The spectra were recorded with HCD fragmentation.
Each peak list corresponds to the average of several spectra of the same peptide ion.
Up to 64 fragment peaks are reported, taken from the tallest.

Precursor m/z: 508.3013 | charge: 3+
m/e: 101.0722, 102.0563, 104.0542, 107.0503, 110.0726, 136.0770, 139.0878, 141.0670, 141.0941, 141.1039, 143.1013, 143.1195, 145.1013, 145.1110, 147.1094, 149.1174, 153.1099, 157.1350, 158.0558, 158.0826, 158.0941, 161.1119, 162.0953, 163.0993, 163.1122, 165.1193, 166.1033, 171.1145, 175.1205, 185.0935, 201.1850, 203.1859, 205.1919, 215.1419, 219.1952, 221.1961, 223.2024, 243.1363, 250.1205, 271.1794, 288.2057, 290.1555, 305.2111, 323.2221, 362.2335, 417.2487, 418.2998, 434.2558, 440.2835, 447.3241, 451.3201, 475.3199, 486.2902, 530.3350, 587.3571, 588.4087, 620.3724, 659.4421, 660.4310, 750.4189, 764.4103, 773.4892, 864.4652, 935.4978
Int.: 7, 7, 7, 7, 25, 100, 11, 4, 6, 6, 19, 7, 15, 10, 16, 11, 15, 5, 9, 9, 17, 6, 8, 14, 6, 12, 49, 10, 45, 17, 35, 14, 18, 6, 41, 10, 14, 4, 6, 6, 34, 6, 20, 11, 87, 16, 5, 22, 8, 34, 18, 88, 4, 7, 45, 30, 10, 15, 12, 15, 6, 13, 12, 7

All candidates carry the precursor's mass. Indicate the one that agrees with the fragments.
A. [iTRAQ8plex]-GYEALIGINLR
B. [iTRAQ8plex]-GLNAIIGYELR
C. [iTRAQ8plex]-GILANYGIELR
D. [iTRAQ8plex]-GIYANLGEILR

Answer: C, [iTRAQ8plex]-GILANYGIELR. Compare the matched b and y ions: 3 for A, 7 for B, 13 for C and 6 for D.

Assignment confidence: very strong, 99%
Peaks accounted for: 102.0563: imm. E | 136.0770: imm. Y | 143.1195: int. GI-CO | 158.0941: y1-NH3 | 171.1145: int. GI | 175.1205: y1 | 215.1419: int. IE-CO | 243.1363: int. IE | 271.1794: y2-NH3 | 288.2057: y2 | 305.2111: whole tag | 362.2335: b1 | 417.2487: y3 | 447.3241: a2 | 475.3199: b2 | 530.3350: y4 | 587.3571: y5 | 588.4087: b3 | 659.4421: b4 | 750.4189: y6 | 773.4892: b5 | 864.4652: y7 | 935.4978: y8